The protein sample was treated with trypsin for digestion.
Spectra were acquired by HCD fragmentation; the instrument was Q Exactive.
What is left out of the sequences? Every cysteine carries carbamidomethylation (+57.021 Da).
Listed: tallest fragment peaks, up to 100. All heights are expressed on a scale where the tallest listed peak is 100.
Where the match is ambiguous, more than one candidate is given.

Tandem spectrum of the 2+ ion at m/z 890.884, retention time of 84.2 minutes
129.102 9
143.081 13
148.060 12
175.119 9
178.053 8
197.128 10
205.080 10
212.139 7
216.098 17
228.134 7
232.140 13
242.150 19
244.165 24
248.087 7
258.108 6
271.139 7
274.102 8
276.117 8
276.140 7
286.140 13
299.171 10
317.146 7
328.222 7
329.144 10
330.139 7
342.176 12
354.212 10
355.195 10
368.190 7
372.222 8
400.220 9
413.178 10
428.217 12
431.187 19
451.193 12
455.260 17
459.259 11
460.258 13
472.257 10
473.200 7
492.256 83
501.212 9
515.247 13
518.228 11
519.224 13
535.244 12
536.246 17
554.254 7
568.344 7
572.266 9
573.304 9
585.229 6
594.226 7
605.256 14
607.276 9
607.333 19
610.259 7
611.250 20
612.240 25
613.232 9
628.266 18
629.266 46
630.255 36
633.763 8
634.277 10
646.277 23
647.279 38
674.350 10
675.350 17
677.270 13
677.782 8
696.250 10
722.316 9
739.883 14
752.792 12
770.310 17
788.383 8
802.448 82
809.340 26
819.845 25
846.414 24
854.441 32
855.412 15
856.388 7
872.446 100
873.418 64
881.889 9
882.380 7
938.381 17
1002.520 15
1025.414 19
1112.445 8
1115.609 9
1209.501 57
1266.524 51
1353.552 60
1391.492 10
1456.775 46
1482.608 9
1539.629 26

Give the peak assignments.
175.12: y1, 232.14: y2, 492.26: y4, 722.32: y6, 809.34: y7, 938.38: y8, 1025.41: y9, 1112.45: y10, 1209.50: y11, 605.26: y11^2, 1266.52: y12, 633.76: y12^2, 1353.55: y13, 1482.61: y14, 1539.63: y15, 770.31: y15^2, 819.85: y16^2, 143.08: b2, 242.15: b3, 299.17: b4, 428.22: b5, 515.25: b6, 572.27: b7, 554.25: b7-18, 400.22: a5, 228.13: internal-AVG, 274.10: internal-GES, 286.14: internal-VGE, 329.14: internal-SGPS

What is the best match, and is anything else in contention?
- AAVGESGPSSESDDPYGR	very high

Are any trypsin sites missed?
The peptide contains none.

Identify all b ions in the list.
b2, b3, b4, b5, b6 and b7.